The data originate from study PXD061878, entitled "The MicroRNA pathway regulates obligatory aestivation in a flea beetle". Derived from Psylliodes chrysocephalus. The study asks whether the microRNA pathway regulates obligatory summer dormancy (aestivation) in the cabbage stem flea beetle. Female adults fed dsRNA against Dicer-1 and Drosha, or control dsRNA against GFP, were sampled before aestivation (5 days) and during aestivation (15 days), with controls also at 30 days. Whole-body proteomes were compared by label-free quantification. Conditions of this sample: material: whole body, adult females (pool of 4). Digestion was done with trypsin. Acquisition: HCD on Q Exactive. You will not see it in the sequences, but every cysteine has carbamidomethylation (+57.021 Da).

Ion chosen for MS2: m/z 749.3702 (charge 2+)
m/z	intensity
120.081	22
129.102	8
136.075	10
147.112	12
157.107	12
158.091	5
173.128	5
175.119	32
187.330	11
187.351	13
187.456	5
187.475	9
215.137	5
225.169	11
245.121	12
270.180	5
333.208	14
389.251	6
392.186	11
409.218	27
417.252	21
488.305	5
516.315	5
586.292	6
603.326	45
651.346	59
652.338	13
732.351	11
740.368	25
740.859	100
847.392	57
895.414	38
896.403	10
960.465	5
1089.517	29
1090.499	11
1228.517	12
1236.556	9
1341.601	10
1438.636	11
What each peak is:
- y1 +R, 175.119
- y3 +FS, 409.218
- y5 +LE, 651.346
- y7 +ED, 895.414
- b5, 603.326
- b7 +ED, 847.392
- b9 +LE, 1089.517
- y1-H2O, 157.107
- y1-NH3, 158.091
- y2-NH3, 245.121
- b5-NH3, 586.292
- precursor-H2O++, 740.368
- precursor-NH3++, 740.859
- imm(F), 120.081
Match: RIFADEDLEFSR (prob. 0.99)
Modifications: none
Molecular formula: C66H100N18O22
Intensity explained: 65%
Cleavages seen: 4 of 11
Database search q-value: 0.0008
Termini: one end was not made by the enzyme
Residues whose order the peaks leave open: R1-D5, E6-D7, L8-E9, F10-S11